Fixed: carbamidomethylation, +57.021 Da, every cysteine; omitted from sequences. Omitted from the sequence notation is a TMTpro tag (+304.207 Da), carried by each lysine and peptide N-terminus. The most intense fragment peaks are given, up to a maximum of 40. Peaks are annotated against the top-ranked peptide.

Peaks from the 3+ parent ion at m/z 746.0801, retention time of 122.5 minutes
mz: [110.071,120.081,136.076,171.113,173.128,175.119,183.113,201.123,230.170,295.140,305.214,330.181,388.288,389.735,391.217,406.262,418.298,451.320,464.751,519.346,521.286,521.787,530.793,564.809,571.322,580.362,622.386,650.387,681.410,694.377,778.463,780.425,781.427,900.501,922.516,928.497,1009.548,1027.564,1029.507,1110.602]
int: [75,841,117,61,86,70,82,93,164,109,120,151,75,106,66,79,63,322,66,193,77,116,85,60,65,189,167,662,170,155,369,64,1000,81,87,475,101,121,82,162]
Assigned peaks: 451.320 is y1 | 580.362 is y2 | 681.410 is y3 | 778.463 is y4 | 389.735 is y4^2 | 922.516 is y6 | 1009.548 is y7 | 406.262 is b1 | 519.346 is b2 | 650.387 is b3 | 781.427 is b4 | 928.497 is b5 | 1027.564 is b6 | 1110.602 is b7-H2O | 622.386 is a3 | 900.501 is a5 | 173.128 is internal VT-CO | 183.113 is internal VT-H2O | 201.123 is internal VT | 120.081 is imm(F) | 305.214 is whole tag
Matches:
- TLMMFVTVSGSPTEK (99%)
PTMs: only the fixed ones | Molecular formula: C87[13C]14H168N18[15N]4O29S2 | Mass error: +2.0 ppm | Backbone bonds with an ion: 12 of 14 | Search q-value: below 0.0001 | Protein: LRP chaperone MESD (MESD, Q14696) | Protein positions: 113-127 | Precursor neutral mass: 2235.218 Da

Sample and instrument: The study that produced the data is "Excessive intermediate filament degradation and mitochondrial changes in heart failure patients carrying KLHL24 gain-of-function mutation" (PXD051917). Sample species: Homo sapiens. The study asks how a gain-of-function mutation in the ubiquitin ligase adaptor KLHL24 causes heart failure. It compares patient-derived induced pluripotent stem cell cardiomyocytes carrying the mutation with gene-repaired isogenic controls by TMT proteomics, and patient left ventricle tissue with control tissue by label-free proteomics. Proteins were proteolysed with trypsin. Instrument: Orbitrap Exploris 480, HCD.